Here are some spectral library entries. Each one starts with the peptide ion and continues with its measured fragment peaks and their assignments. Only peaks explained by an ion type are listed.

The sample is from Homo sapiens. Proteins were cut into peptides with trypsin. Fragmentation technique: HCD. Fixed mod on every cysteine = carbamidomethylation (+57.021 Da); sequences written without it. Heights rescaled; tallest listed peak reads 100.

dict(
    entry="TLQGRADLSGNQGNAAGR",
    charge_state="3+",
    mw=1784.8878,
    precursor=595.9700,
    ms2=[(175.120,11,"y1"),(187.145,100,"a2"),(215.140,26,"b2"),(232.142,21,"y2"),(259.105,3,"internal-SGN"),(303.179,20,"y3"),(374.217,27,"y4"),(488.261,22,"y5"),(528.256,13,"y6-NH3"),(545.283,86,"y6"),(590.299,5,"precursor-NH3+++"),(621.319,5,"b12++"),(656.315,14,"y7-NH3"),(673.341,20,"y7"),(713.848,6,"y15-NH3++"),(722.362,22,"y15++"),(742.390,24,"b7"),(786.390,77,"y16++"),(827.387,5,"y9-NH3"),(844.409,11,"y9"),(855.473,14,"b8"),(924.493,4,"b9-H2O"),(931.439,11,"y10"),(942.503,13,"b9"),(999.530,14,"b10"),(1027.498,5,"y11-NH3"),(1113.568,6,"b11")]
)
Confidence in the match: strong

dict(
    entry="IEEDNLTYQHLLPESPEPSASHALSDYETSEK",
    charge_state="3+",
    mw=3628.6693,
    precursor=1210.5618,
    ms2=[(110.071,59,"immonium H"),(129.102,21,"y1-H2O"),(136.075,16,"immonium Y"),(147.113,21,"y1"),(199.107,21,"internal-PE-CO"),(215.139,26,"a2"),(227.102,30,"internal-PE"),(243.135,56,"b2"),(251.150,19,"internal-HL"),(258.145,19,"y2-H2O"),(314.136,27,"internal-PES"),(363.187,19,"y3"),(464.235,79,"y4"),(540.229,27,"internal-PESPE"),(584.214,20,"b5-NH3"),(601.246,17,"b5"),(670.311,19,"b11-NH3++"),(756.342,55,"y6"),(775.379,15,"b13-NH3++"),(811.369,62,"y15++"),(924.426,18,"y17++"),(958.410,50,"y8"),(967.923,21,"y18++"),(1071.480,50,"y9"),(1080.983,19,"y20++"),(1142.519,81,"y10"),(1243.561,24,"b10"),(1244.584,30,"b22++"),(1356.636,72,"b11"),(1366.617,24,"y12"),(1469.724,100,"b12"),(1621.722,30,"y15")]
)
Confidence in the match: very strong